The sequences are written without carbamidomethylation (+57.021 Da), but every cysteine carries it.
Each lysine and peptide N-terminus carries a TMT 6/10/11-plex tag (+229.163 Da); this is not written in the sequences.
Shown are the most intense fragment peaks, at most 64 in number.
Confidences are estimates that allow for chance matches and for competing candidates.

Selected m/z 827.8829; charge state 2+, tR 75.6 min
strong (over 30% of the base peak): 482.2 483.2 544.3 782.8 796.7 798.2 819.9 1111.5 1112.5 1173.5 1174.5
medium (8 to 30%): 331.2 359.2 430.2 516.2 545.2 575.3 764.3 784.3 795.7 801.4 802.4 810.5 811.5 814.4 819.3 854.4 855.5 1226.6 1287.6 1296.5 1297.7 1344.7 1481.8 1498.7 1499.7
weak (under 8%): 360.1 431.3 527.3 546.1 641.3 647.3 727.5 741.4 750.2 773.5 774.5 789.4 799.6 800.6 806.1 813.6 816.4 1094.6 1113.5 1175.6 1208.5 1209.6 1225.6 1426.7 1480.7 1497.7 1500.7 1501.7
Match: EANPCPCDIGHR
Probability: 99%
Modified residues: only the fixed ones
Molecular formula: C64[13C]4H108N21[15N]O22S2
Monoisotopic mass: 1653.7554 Da
Intensity explained: 40%
From protein: Carboxymethylenebutenolidase homolog (Cmbl, Q7TP52)
Neutral mass: 1653.751 Da
Cleavage: one end was not made by the enzyme
Stretches of unproven order: P6-D8, I9-H11
Ion assignments:
- y4, 482.2
- b8, 1173.5
- b3, 544.3
- y9, 1111.5
- y4 isotope, 483.2
- b2, 430.2
- b5, 801.4
- b1, 359.2
- y7, 854.4
- a3, 516.2
- y11, 1296.5
- b5-NH3, 784.3
- a1, 331.2
- y10, 1225.6
- b11, 1480.7
- b2 isotope, 431.3
- b4, 641.3
- b3-NH3, 527.3
- y10-NH3, 1208.5
- b1 isotope, 360.1
- y10-NH3 isotope, 1209.6
- y9-NH3, 1094.6

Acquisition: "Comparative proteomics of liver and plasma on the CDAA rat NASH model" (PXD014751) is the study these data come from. The sample was taken from Rattus norvegicus. Conditions of this sample: strain: Han Wistar (RjHan:WI); time: 12 weeks on diet; diet: CDAA and CSAA animals mixed in one TMT plex. The enzyme used for digestion was trypsin. Fragment spectra were generated by CID and measured on Orbitrap Fusion Lumos. Fragments were measured at unit resolution, so match them within 0.5 m/z.